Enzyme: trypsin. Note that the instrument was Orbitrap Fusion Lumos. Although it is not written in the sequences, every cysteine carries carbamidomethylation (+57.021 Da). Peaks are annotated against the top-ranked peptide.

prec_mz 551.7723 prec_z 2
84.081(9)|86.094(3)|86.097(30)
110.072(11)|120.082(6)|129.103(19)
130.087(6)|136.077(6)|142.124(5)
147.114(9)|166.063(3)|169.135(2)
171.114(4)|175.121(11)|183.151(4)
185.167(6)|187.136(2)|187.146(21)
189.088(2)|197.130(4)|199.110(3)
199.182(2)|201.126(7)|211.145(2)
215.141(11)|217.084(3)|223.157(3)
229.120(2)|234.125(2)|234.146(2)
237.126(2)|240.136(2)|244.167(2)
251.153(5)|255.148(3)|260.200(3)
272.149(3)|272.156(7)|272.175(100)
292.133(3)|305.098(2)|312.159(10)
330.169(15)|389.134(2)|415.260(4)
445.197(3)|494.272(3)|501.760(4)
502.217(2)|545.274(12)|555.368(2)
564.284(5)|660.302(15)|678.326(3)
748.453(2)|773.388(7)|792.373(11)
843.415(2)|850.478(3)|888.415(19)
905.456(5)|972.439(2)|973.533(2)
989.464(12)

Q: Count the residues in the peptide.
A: 10 amino acid residues.

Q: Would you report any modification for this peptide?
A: Modifications to report: none.

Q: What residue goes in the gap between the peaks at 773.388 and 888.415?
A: It works out to 115.027, which fits aspartate (D) (residue mass 115.027).

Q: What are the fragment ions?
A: 86.097 is imm L/I | 175.121 is y1 | 187.146 is a2 | 189.088 is internal-TD-CO | 197.130 is b2-H2O | 201.126 is internal-DI-CO | 215.141 is b2 | 217.084 is internal-TD | 229.120 is internal-DI | 255.148 is y2-NH3 | 272.175 is y2 | 312.159 is b3-H2O | 330.169 is b3 | 389.134 is internal-DGTD | 445.197 is internal-TDID | 545.274 is y5 | 660.302 is y6 | 773.388 is y7 | 888.415 is y8 | 972.439 is y9-NH3 | 989.464 is y9

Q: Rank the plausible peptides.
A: ITDIDGTDPR
Confidence: 99%
Alternative assignments: nothing close

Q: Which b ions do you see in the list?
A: b2 and b3.

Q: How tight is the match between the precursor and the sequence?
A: m/z calculated: 551.7724. Resulting error: -0.2 ppm.

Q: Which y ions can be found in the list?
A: y1, y2, y5, y6, y7, y8 and y9.

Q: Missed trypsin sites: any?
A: None.